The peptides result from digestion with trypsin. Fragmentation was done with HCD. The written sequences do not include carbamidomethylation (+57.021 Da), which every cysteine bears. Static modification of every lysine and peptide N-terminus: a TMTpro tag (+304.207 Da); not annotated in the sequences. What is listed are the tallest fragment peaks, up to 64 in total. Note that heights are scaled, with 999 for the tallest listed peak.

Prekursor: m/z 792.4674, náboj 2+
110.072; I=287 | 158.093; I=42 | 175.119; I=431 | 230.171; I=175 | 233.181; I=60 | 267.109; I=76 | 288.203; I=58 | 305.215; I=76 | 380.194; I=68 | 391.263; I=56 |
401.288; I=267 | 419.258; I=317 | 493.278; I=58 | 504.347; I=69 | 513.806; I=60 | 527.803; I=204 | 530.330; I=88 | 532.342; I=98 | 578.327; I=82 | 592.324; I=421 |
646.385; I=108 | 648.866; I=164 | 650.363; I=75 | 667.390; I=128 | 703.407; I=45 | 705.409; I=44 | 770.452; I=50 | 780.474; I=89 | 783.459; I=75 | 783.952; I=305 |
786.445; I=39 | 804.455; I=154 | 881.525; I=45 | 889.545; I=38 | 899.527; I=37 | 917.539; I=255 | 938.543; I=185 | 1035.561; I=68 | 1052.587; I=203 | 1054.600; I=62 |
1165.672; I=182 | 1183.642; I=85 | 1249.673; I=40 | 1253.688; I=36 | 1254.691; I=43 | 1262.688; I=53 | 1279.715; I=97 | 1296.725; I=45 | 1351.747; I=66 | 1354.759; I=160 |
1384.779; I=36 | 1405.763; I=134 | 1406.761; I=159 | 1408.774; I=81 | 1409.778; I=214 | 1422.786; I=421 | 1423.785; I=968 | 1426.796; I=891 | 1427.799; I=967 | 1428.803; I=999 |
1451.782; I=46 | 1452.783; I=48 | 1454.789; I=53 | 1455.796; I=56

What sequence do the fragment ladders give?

Given a precursor m/z of 792.4674 and a charge of 2+, the neutral mass equals 1582.920 Da.

y ladder, read from the C-terminal end, beginning with water plus a proton (19.018):
y1 175.119: +156.101 = R
y2 288.203: +113.084 = L/I
y3 401.288: +113.085 = L/I
y4 530.330: +129.042 = E
y5 667.390: +137.060 = H
y6 780.474: +113.084 = L/I
y7 881.525: +101.051 = T
y8 938.543: +57.018 = G
y9 1052.587: +114.044 = N
y10 1165.672: +113.085 = L/I
Remaining mass between the last y ion and MH+: 418.26 = N with the terminal +304.21

b fragments, read from the N-terminus, starting with one proton (1.007):
b1 419.258: +418.251 = N with the terminal +304.21
b2 532.342: +113.084 = L/I
b3 646.385: +114.043 = N
b4 703.407: +57.022 = G
b5 804.455: +101.048 = T
b6 917.539: +113.084 = L/I
b7 1054.600: +137.061 = H
b8 1183.642: +129.042 = E
b9 1296.725: +113.083 = L/I
MH+ minus water minus the last b ion: 269.19 = a gap that may be L/I + R (this step gives no order)

It matches NLNGTLHELLR, which is 1582.912 Da by calculation. These steps cannot tell L from I.

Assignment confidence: 0.99
Marked peaks: 110.072 is H immonium, 158.093 is y1-NH3, 175.119 is y1, 267.109 is internal-HE, 288.203 is y2, 305.215 is intact tag, 380.194 is internal-LHE, 391.263 is a1, 401.288 is y3, 419.258 is b1, 493.278 is internal-LHEL, 504.347 is a2, 527.803 is b7^2, 530.330 is y4, 532.342 is b2, 592.324 is b8^2, 646.385 is b3, 648.866 is b9^2, 650.363 is y5-NH3, 667.390 is y5, 703.407 is b4, 705.409 is b10^2, 780.474 is y6, 783.459 is prec-H2O^2, 783.952 is prec-NH3^2, 786.445 is b5-H2O, 804.455 is b5, 881.525 is y7, 889.545 is a6, 899.527 is b6-H2O, 917.539 is b6, 938.543 is y8, 1035.561 is y9-NH3, 1052.587 is y9, 1054.600 is b7, 1165.672 is y10, 1183.642 is b8, 1296.725 is b9